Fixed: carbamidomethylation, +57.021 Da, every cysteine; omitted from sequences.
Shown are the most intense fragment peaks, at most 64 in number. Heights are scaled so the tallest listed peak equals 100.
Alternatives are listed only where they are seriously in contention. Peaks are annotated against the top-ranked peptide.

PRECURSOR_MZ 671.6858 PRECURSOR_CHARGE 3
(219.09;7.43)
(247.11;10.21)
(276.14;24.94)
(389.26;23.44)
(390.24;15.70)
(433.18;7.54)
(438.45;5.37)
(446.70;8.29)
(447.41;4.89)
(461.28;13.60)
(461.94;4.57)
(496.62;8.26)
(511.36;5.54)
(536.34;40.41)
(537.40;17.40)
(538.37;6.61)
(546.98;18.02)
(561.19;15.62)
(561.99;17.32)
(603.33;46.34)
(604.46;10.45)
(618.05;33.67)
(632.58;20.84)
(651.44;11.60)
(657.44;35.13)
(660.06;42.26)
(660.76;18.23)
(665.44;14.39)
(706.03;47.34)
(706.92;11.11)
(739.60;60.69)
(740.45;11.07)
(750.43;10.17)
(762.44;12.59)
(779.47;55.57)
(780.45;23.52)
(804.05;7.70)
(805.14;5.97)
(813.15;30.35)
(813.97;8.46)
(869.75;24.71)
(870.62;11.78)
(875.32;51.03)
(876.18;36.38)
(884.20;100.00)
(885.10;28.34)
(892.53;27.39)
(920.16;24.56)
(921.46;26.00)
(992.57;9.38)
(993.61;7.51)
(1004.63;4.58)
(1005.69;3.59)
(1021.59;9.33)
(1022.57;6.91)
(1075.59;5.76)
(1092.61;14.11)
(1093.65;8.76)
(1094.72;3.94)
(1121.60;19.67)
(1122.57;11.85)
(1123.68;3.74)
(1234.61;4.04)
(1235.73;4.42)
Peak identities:
276.14	y2 +TR
389.26	y3 +L
536.34	y4 +F
665.44	y5 +E
779.47	y6 +N
892.53	y7 +L
446.70	y7^2
1021.59	y8 +E
511.36	y8^2
1092.61	y9 +A
546.98	y9^2
632.58	y10^2 +K(carb)
706.03	y11^2 +F
884.20	y15^2
247.11	b2 +FV
433.18	b4 +AD
603.33	b6 +GI
750.43	b7 +F
921.46	b8 +K(carb)
461.28	b8^2
992.57	b9 +A
496.62	b9^2
1121.60	b10 +E
561.19	b10^2
1234.61	b11 +L
618.05	b11^2
739.60	b13^2 +NE
813.15	b14^2 +F
869.75	b15^2 +L
920.16	b16^2 +T
1075.59	y9-17
804.05	b14-18^2
219.09	a2
762.44	y12^2 or y6-17
537.40	y4+i
604.46	b6+i
780.45	y6+i
993.61	b9+i
1022.57	y8+i
1093.65	y9+i
1122.57	b10+i
Call: FVADGIFK(carb)AELNEFLTR
ID confidence: strong, 90%
Mods: carbamylation on K8 | Calculated mass: 2012.0367 Da | Mass error: -0.6 ppm | Matched intensity: 72% | Cleavages seen: 13 of 16 | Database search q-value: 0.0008 | Stretches of unproven order: F1-V2, A3-D4, G5-I6

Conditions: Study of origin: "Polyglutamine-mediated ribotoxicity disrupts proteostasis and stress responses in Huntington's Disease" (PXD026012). The study's record names Homo sapiens and Mus musculus. Polysome or detergent-resistant aggregate proteins precipitated with methanol-chloroform, reduced, alkylated and trypsin digested in urea. Peptides were separated by nanoLC on a C18 EASY-Spray column and analysed by data-dependent MS/MS on a Q Exactive Plus or Orbitrap Elite. Sample conditions: method: CID, ion trap MS/MS peak list (MaxQuant). For digestion, trypsin was used. Expect fragment mass errors of up to 0.5 m/z.